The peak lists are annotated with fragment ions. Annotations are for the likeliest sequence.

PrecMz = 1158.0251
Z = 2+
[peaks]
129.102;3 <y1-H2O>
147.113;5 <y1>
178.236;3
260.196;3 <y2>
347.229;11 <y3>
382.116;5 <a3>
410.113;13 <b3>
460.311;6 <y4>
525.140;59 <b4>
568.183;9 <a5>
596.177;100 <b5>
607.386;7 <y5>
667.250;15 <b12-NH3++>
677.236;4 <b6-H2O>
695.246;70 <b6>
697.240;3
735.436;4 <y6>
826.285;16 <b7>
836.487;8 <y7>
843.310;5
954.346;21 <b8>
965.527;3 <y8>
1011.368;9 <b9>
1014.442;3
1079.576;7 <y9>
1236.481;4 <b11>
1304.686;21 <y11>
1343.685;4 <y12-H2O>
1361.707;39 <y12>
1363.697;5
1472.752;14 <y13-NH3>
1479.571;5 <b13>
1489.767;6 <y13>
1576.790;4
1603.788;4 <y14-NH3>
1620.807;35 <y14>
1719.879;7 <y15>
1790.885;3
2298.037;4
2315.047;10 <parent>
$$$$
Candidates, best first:
1. C[+39.9949]EHDAVMQGPQNETQFLSIK [0.70]
2. none of these [0.30]
Precursor neutral mass: 2314.036 Da

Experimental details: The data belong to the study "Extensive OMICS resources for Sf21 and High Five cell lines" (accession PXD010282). Organisms in this study: Spodoptera frugiperda and Trichoplusia ni. Experimental condition: strain: High Five; material: cells; extract: tryptic peptides, high pH reversed-phase prefractionated; method: MaxQuant Andromeda peak list, HCD FTMS. The digestion used trypsin. Fragments with a clear isotope pattern were recalculated as singly charged ions.